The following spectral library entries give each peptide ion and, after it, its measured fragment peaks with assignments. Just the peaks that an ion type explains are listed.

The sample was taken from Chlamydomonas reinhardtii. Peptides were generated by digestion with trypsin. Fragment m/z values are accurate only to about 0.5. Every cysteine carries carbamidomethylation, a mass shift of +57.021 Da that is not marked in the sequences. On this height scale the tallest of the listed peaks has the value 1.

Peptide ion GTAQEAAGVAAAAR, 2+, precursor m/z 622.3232
246.14|0.10 = y2
317.20|0.20 = y3
388.22|0.46 = y4
389.21|0.08 = y4 isotope
459.27|0.86 = y5
460.29|0.14 = y5 isotope
469.24|0.11 = b5-H2O
487.21|0.19 = b5
507.78|0.10 = y11^2
540.28|0.15 = b6-H2O
543.39|0.18 = y12^2
558.36|0.46 = y6
559.28|0.11 = y6 isotope
611.32|0.31 = b7-H2O
613.53|0.71 = prec-H2O^2
615.38|1.00 = y7
616.31|0.23 = y7 isotope
668.35|0.08 = b8-H2O
686.39|0.77 = y8
687.42|0.19 = y8 isotope
757.47|0.54 = y9
758.44|0.21 = y9 isotope
767.46|0.19 = b9-H2O
785.37|0.45 = b9
786.40|0.14 = b9 isotope
838.36|0.09 = b10-H2O
856.42|0.35 = b10
857.41|0.09 = b10 isotope
886.52|0.26 = y10
887.46|0.17 = y10 isotope
927.51|0.21 = b11
998.60|0.14 = b12
1069.57|0.10 = b13
P(correct): 0.99

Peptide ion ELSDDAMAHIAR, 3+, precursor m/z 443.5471
225.13|0.14 = b2-H2O
248.77|0.03 = y4^2
284.17|0.12 = y5^2
312.10|0.10 = b3-H2O
349.82|0.26 = y6^2
362.98|0.59 = y10^3
385.37|0.29 = y7^2
427.14|0.08 = b4-H2O
428.17|0.02 = b4-H2O isotope
496.33|0.03 = y4
500.41|0.39 = y9^2
543.91|1.00 = y10^2
613.25|0.07 = b6-H2O
614.21|0.02 = b6-H2O isotope
P(correct): 0.99

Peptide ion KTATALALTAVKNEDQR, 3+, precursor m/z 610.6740
303.10|0.54 = y2
444.77|0.03 = y7^2
587.22|0.04 = y10^2
623.11|0.03 = y11^2
657.41|0.03 = b7
661.25|0.14 = y5
662.22|0.04 = y5 isotope
679.53|0.04 = y12^2
755.28|0.17 = b15-H2O^2
764.53|1.00 = b15^2
789.36|0.06 = y6
801.08|0.36 = y15^2
842.51|0.33 = y16-H2O^2
851.59|0.92 = y16^2
888.40|0.04 = y7
942.52|0.03 = b10
959.55|0.03 = y8
1041.66|0.06 = b11
1042.67|0.04 = b11 isotope
P(correct): 0.99